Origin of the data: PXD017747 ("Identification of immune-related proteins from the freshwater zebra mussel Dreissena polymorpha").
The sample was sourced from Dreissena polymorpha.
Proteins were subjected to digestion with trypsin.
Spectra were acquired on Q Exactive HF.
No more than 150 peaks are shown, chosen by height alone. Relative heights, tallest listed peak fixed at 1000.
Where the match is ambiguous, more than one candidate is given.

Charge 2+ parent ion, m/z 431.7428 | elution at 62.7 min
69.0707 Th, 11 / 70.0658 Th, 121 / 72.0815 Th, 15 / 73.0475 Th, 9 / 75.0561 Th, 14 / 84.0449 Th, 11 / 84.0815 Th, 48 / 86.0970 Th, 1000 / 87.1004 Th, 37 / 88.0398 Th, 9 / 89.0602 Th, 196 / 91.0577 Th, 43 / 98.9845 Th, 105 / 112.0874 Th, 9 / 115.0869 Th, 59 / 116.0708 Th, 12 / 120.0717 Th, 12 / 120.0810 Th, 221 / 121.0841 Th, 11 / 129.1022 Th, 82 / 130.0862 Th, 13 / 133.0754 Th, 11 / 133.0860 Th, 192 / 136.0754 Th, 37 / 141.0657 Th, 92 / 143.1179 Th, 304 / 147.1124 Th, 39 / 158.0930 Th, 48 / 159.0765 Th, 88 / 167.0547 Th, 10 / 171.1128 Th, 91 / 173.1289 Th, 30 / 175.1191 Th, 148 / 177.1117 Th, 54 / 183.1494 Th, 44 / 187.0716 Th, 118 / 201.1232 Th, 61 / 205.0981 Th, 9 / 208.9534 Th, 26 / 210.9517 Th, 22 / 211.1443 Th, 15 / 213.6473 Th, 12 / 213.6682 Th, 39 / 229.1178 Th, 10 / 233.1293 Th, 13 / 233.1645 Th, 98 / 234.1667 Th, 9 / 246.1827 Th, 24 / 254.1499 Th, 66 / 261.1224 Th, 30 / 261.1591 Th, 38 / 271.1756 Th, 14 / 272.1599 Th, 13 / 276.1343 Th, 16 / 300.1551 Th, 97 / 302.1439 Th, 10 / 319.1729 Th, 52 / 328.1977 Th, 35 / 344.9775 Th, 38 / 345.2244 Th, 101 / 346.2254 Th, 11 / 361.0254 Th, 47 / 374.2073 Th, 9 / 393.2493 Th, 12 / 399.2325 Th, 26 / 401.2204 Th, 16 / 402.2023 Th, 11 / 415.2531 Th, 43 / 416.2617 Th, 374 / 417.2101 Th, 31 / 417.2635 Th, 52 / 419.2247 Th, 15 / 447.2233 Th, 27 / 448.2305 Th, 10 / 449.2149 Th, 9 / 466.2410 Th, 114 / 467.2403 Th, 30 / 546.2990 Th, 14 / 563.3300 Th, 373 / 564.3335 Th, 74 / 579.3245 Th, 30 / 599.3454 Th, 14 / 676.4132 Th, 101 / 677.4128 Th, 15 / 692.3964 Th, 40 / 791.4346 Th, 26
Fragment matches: imm. L/I 86.0970, imm. L/I+i 87.1004, imm. D 88.0398, imm. R-17 112.0874, imm. F 120.0810, imm. F+i 121.0841, internal GI-28 143.1179, y1-17 158.0930, a2 159.0765, internal GI 171.1128, y1 175.1191, b2 187.0716, internal DL-28 201.1232, internal DL 229.1178, internal LF-28 233.1645, internal LF-28+i 234.1667, internal LF 261.1591, y2-17 271.1756, a3 272.1599, internal FAG 276.1343, b3 300.1551, y3-17 328.1977, y3 345.2244, y3+i 346.2254, y4-17 399.2325, y4 416.2617, y4+i 417.2635, b4 447.2233, b4+i 448.2305, y5-17 546.2990, y5 563.3300, y5+i 564.3335, y6 676.4132, y6+i 677.4128, y7 791.4346
Best hit: ADLFAGIR (0.99)
Modifications: none
Elemental formula: C39H63N11O11
Calculated monoisotopic mass: 861.4709 Da
Error: +0.2 ppm
Share of listed intensity explained: 64%
Cleavages seen: 6 of 7
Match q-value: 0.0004
Observed mass: 861.471 Da
Order taken from the database: G6-I7